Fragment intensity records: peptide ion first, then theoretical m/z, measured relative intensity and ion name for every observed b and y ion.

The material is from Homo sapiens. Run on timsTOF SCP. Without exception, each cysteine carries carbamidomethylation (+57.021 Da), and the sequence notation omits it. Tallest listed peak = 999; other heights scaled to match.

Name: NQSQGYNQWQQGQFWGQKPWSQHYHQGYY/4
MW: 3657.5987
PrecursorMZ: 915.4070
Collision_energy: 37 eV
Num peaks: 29
243.109 999 b2
330.141 770 b3
334.145 240 y5(2+)
345.145 212 y2
402.166 312 y3
458.199 899 b4
515.221 128 b5
530.225 435 y4
667.283 469 y5
678.284 703 b6
733.318 430 y11(2+)
792.327 463 b7
797.365 380 y12(2+)
830.347 218 y6
861.395 357 y13(2+)
889.905 307 y14(2+)
920.386 871 b8
967.406 240 y7
982.945 631 y15(2+)
1056.479 301 y16(2+)
1095.464 201 y8
1106.465 212 b9
1120.508 56 y17(2+)
1149.019 301 y18(2+)
1182.496 285 y9
1213.048 273 y19(2+)
1234.524 61 b10
1277.078 352 y20(2+)
1547.662 173 b13

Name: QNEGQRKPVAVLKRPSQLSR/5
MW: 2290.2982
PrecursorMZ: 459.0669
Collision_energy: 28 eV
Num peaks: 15
262.151 380 y2
372.151 263 b3
375.235 298 y3
422.243 473 y7(2+)
429.173 111 b4
486.291 362 y8(2+)
503.294 222 y4
542.833 999 y9(2+)
590.326 298 y5
592.367 339 y10(2+)
627.886 736 y11(2+)
677.420 467 y12(2+)
687.378 666 y6
713.333 350 b6
725.946 64 y13(2+)

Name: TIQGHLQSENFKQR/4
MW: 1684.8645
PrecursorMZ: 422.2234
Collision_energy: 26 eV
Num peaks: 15
303.178 999 y2
346.696 738 y5(2+)
411.217 863 y6(2+)
431.272 738 y3
454.733 624 y7(2+)
518.762 454 y8(2+)
575.304 829 y9(2+)
578.341 454 y4
643.834 670 y10(2+)
672.344 102 y11(2+)
692.384 329 y5
821.426 556 y6
908.458 216 y7
1036.517 670 y8
1149.601 726 y9

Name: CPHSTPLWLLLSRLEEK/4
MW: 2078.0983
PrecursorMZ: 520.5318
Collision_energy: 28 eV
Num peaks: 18
276.155 392 y2
381.211 414 y6(2+)
395.150 285 b3
405.198 906 y3
437.753 364 y7(2+)
482.182 342 b4
494.295 999 y8(2+)
518.282 143 y4
550.837 592 y9(2+)
583.229 250 b5
643.877 300 y10(2+)
680.282 321 b6
761.415 185 y6
793.366 385 b7
799.469 678 y13(2+)
874.499 228 y7
979.445 257 b8
987.583 364 y8

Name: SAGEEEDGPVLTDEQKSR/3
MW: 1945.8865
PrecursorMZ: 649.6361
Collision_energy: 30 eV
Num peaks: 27
216.098 302 b3
324.177 270 y5(2+)
345.140 766 b4
390.246 264 y3
432.215 415 y7(2+)
474.183 672 b5
488.757 515 y8(2+)
518.305 333 y4
538.291 57 y9(2+)
586.817 923 y10(2+)
603.226 151 b6
615.328 377 y11(2+)
647.347 427 y5
672.841 999 y12(2+)
718.253 69 b7
737.363 591 y13(2+)
762.374 654 y6
775.274 302 b8
801.884 773 y14(2+)
863.422 452 y7
866.405 440 y15(2+)
894.916 484 y16(2+)
971.395 189 b10
976.506 478 y8
1075.574 371 y9
1172.627 57 y10
1229.648 289 y11

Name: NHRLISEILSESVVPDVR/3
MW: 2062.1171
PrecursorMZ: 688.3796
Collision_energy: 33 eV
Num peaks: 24
274.187 467 y2
389.214 383 y3
408.210 221 b3
425.730 623 b7(2+)
450.743 940 y8(2+)
482.272 824 b8(2+)
486.267 370 y4
521.294 156 b4
538.814 798 b9(2+)
550.801 733 y10(2+)
582.330 564 b10(2+)
585.336 999 y5
634.378 389 b5
684.404 487 y6
690.367 474 b12(2+)
721.410 260 b6
771.436 597 y7
789.436 240 b14(2+)
850.453 525 b7
900.479 246 y8
963.537 234 b8
987.511 221 y9
1076.621 175 b9
1100.595 58 y10